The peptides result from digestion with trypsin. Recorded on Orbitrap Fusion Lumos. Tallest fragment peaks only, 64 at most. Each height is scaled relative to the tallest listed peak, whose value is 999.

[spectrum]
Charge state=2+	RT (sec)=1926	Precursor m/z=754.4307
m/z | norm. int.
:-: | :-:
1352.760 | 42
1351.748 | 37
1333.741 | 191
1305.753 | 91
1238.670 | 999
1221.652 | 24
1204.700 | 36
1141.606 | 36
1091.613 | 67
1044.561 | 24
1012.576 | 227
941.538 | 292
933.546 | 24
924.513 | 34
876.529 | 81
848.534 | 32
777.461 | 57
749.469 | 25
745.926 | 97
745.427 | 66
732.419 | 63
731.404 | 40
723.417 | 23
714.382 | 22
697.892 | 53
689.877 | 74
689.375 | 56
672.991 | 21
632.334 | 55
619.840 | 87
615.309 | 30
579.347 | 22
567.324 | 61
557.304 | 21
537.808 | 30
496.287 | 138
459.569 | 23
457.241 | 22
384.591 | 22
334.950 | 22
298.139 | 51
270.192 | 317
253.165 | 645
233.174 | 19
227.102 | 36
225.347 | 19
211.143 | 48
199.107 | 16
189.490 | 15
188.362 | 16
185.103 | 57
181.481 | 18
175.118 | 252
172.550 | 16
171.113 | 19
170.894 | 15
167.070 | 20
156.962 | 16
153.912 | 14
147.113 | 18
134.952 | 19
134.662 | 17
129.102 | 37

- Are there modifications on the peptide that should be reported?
  No modifications to list.

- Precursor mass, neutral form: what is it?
  1506.847 Da, where the mass equals 2 times (m/z − 1.00728).

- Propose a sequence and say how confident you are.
  * IRPEAPIVGTGLER [99%]

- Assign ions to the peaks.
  {"171.113": "internal-GL", "175.118": "y1+", "199.107": "internal-PE-CO", "211.143": "internal-PI", "227.102": "internal-PE", "253.165": "b2-NH3+", "270.192": "b2+", "298.139": "internal-PEA", "457.241": "y4-NH3+", "496.287": "b4+", "557.304": "y5-H2O+", "567.324": "b5+", "615.309": "y6-NH3+", "619.840": "y12++", "632.334": "y6+", "689.375": "y13-NH3++", "689.877": "y13-NH3++ iso1", "697.892": "y13++", "714.382": "y7-NH3+", "731.404": "y7+", "745.427": "precursor-H2O++", "745.926": "precursor-NH3++", "749.469": "a7+", "777.461": "b7+", "848.534": "a8+", "876.529": "b8+", "924.513": "y9-NH3+", "933.546": "b9+", "941.538": "y9+", "1012.576": "y10+", "1091.613": "b11+", "1141.606": "y11+", "1204.700": "b12+", "1221.652": "y12-NH3+", "1238.670": "y12+", "1305.753": "a13+", "1333.741": "b13+"}

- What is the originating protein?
  DNA-directed RNA polymerase subunit beta (rpoB, A5FIJ3), residues 655 to 668.

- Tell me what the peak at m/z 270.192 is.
  That peak, m/z 270.192, is b2+: the first 2 residues (IR), charge 1+.

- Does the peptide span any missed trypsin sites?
  There are none.